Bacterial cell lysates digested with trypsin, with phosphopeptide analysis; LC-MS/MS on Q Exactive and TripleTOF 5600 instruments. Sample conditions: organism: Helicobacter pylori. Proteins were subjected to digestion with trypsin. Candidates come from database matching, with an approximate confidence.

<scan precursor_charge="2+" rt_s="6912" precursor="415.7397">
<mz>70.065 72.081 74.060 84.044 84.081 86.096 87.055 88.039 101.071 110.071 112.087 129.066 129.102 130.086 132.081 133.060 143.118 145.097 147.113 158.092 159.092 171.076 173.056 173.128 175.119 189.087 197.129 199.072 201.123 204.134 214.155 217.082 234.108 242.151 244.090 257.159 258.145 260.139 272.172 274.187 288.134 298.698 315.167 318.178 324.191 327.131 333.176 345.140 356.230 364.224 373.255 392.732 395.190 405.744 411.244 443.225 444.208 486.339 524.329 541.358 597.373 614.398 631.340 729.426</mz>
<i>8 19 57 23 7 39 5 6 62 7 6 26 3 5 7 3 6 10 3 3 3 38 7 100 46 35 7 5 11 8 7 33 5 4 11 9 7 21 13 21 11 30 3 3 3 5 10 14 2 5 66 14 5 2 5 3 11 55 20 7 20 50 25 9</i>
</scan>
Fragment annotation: 175.119 [y1+ +R], 274.187 [y2+ +V], 373.255 [y3+ +V], 486.339 [y4+ +I], 614.398 [y5+ +Q], 729.426 [y6+ +D], 217.082 [b2+ +TD], 345.140 [b3+ +Q], 158.092 [y1-NH3+], 257.159 [y2-NH3+], 356.230 [y3-NH3+], 597.373 [y5-NH3+], 199.072 [b2-H2O+], 327.131 [b3-H2O+], 74.060 [a1+], 189.087 [a2+], 214.155 [int. QI-CO], 242.151 [int. QI], 244.090 [int. DQ], 72.081 [imm. V], 84.044 [imm. Q-NH3], 86.096 [imm. L/I], 88.039 [imm. D], 101.071 [imm. Q], 112.087 [imm. R-NH3]
Suggested sequence: TDQIVVR (99%)
Molecular formula: C35H63N11O12 | Mass error: -1.1 ppm | Share of listed intensity explained: 57% | Protein match: GDP-mannose 4,6-dehydratase (gmd, A0AAW8XHJ2) | Residues: 309-315